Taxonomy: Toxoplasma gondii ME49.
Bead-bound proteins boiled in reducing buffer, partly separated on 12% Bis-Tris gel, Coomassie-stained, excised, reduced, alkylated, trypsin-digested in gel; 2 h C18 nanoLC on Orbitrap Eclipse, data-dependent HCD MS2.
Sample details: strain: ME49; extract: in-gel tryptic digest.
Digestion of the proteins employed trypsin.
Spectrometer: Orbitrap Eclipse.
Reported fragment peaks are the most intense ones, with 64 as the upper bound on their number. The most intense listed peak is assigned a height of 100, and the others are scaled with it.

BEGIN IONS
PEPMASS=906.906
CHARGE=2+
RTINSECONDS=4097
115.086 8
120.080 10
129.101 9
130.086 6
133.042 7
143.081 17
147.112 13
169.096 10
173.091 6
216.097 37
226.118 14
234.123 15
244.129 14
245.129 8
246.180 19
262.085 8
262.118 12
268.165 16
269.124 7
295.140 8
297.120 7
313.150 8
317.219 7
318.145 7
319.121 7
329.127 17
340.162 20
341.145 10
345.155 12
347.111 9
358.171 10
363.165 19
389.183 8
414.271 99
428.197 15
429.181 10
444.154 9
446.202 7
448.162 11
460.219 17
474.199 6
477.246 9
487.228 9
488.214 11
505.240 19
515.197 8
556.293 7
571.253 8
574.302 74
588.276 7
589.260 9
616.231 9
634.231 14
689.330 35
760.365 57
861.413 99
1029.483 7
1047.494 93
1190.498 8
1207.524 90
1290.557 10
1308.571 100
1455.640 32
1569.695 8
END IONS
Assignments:
| m/z | ion |
|---|---|
| 1308.571 | y11 |
| 414.271 | y4 |
| 861.413 | y8 |
| 1047.494 | y9 |
| 1207.524 | y10 |
| 574.302 | y5 |
| 760.365 | y7 |
| 216.097 | internal TN |
| 689.330 | y6 |
| 1455.640 | y12 |
| 340.162 | b4-H2O |
| 505.240 | b5 |
| 363.165 | internal TNF |
| 246.180 | y2 |
| 329.127 | internal C[Carbamidomethyl]PA |
| 143.081 | b2 |
| 268.165 | internal PAV |
| 428.197 | internal C[Carbamidomethyl]PAV |
| 234.123 | internal NF-CO |
| 226.118 | b3-H2O |
| 244.129 | b3 |
| 147.112 | y1 |
| 262.118 | internal NF |
| 345.155 | internal TNF-H2O |
| 448.162 | internal TC[Carbamidomethyl]W |
| 488.214 | b5-NH3 |
| 169.096 | internal PA |
| 358.171 | b4 |
| 1290.557 | y11-H2O |
| 120.080 | immonium F |
| 341.145 | b4-NH3 |
| 477.246 | a5 |
| 487.228 | b5-H2O |
| 589.260 | b6-NH3 |
| 129.101 | y1-H2O |
| 444.154 | internal ADC[Carbamidomethyl]P |
| 1569.695 | y13 |
| 115.086 | a2 |
| 1190.498 | y10-NH3 |
| 262.085 | internal TC[Carbamidomethyl] |
| 1029.483 | y9-H2O |
| 133.042 | immonium C(cam) |
| 588.276 | b6-H2O |
| 317.219 | y3 |
| 130.086 | y1-NH3 |
| 173.091 | internal AT |
| 474.199 | internal WTAD |
Peptide candidates:
  AATNFTC[Carbamidomethyl]WTADC[Carbamidomethyl]PAVK (99%)
PTMs: carbamidomethylation on C7 and carbamidomethylation on C12 | Share of listed intensity explained: 89% | Bonds covered: 14 of 15 | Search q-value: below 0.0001 | Protein: Myosin-B/C (O00936) | Species: Toxoplasma gondii | Residues whose order the peaks leave open: none